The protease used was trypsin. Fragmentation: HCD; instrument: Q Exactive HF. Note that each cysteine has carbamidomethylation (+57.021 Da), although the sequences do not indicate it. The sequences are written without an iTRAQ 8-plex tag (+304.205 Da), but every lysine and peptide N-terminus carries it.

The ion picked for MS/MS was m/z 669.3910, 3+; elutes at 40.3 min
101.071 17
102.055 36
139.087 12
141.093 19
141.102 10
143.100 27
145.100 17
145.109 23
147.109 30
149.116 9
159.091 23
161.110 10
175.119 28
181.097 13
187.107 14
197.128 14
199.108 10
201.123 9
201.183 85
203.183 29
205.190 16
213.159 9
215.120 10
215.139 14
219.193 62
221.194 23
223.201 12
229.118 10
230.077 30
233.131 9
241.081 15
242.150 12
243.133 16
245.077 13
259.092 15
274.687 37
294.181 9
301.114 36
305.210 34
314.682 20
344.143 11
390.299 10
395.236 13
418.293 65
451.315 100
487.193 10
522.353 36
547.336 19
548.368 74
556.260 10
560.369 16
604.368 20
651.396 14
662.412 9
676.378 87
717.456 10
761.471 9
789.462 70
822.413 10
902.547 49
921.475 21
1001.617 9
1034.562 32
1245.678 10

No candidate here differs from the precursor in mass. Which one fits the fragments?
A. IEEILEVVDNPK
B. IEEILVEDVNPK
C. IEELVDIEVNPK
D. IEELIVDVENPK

Candidate B: IEEILVEDVNPK. b and y ions that find a matching peak: 9 for A, 12 for B, 10 for C and 10 for D.

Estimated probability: 99%
Explained peaks:
102.055	imm E
274.687	y2 2+
305.210	intact tag
344.143	internal VED
390.299	a1
418.293	b1
451.315	y1
547.336	b2
548.368	y2
662.412	y3
676.378	b3
761.471	y4
789.462	b4
902.547	b5
1001.617	b6
1245.678	b8